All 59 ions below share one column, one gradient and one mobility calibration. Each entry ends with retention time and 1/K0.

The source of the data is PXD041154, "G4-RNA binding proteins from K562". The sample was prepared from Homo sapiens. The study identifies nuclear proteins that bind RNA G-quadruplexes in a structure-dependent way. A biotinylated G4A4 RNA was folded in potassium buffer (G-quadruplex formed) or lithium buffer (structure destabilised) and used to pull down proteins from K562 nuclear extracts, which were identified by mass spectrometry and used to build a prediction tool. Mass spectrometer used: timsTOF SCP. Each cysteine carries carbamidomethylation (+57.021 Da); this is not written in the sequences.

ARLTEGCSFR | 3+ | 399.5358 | 13.6 min | 0.733
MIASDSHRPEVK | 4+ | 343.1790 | 8.9 min | 0.701
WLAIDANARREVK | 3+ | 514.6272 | 18.5 min | 0.753
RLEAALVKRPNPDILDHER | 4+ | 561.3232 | 17.9 min | 0.879
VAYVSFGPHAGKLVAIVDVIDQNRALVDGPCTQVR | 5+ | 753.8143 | 38.0 min | 1.004
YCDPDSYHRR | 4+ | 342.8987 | 9.0 min | 0.641
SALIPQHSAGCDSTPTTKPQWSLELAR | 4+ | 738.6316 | 25.9 min | 0.977
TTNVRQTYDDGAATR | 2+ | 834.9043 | 11.3 min | 1.033
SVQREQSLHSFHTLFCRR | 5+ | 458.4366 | 18.3 min | 0.736
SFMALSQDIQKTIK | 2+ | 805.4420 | 31.1 min | 1.107
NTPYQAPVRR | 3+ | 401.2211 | 10.8 min | 0.707
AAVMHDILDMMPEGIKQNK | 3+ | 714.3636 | 32.1 min | 0.964
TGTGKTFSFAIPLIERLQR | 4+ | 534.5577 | 36.1 min | 0.842
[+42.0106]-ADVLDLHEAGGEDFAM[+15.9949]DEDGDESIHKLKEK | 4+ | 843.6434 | 26.6 min | 0.989
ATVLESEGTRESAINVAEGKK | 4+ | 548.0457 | 18.3 min | 0.835
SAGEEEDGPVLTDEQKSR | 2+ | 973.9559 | 14.1 min | 1.104
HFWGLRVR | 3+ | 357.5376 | 19.2 min | 0.699
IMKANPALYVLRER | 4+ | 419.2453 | 23.0 min | 0.770
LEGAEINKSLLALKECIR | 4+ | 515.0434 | 29.9 min | 0.838
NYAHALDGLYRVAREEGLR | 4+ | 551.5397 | 31.5 min | 0.798
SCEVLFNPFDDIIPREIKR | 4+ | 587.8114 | 37.5 min | 0.858
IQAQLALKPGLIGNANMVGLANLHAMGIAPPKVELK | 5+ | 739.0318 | 37.1 min | 1.046
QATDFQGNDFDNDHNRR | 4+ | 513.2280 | 13.7 min | 0.777
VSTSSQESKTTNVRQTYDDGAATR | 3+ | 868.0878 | 11.8 min | 0.980
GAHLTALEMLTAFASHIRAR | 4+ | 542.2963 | 41.8 min | 0.836
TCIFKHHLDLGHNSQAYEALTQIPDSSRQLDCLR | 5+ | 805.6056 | 29.1 min | 1.050
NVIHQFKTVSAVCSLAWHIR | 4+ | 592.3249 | 29.0 min | 0.876
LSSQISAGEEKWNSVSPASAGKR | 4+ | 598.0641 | 19.5 min | 0.909
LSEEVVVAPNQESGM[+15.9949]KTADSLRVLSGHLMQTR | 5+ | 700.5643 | 29.8 min | 0.958
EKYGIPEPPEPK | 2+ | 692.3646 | 18.9 min | 0.984
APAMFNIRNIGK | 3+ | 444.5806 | 25.3 min | 0.753
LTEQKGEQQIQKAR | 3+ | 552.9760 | 9.0 min | 0.788
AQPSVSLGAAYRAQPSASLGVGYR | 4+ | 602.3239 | 18.4 min | 0.904
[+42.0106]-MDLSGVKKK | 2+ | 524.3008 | 15.1 min | 0.874
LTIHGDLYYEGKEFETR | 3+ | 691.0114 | 24.1 min | 0.959
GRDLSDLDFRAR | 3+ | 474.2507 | 19.1 min | 0.778
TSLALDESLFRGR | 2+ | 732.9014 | 28.3 min | 1.033
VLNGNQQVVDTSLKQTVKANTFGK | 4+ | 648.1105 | 22.4 min | 0.927
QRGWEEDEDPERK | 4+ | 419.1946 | 12.1 min | 0.705
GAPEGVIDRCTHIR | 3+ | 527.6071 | 14.9 min | 0.791
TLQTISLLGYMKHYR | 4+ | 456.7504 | 30.6 min | 0.749
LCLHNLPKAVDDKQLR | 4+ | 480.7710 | 18.6 min | 0.814
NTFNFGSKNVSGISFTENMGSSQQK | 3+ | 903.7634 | 28.8 min | 1.015
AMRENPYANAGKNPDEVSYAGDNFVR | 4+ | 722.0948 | 21.1 min | 0.996
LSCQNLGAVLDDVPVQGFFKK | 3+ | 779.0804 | 40.0 min | 1.034
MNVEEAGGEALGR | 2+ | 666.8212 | 20.8 min | 0.935
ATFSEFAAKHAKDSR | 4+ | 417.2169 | 13.9 min | 0.731
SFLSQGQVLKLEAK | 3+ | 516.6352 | 26.5 min | 0.808
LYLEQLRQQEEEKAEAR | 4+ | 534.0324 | 21.7 min | 0.848
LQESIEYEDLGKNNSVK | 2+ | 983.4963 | 20.3 min | 1.190
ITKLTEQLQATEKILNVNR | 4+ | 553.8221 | 30.2 min | 0.781
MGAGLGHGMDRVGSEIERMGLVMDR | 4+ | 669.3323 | 32.3 min | 0.921
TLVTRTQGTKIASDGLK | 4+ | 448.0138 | 14.8 min | 0.796
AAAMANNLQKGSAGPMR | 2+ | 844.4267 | 14.3 min | 1.069
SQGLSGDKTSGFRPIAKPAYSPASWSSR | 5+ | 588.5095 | 21.4 min | 0.910
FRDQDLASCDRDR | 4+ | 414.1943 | 12.3 min | 0.744
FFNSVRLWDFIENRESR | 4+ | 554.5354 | 38.0 min | 0.818
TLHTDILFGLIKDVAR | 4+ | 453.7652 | 40.9 min | 0.783
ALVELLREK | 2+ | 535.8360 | 23.2 min | 0.874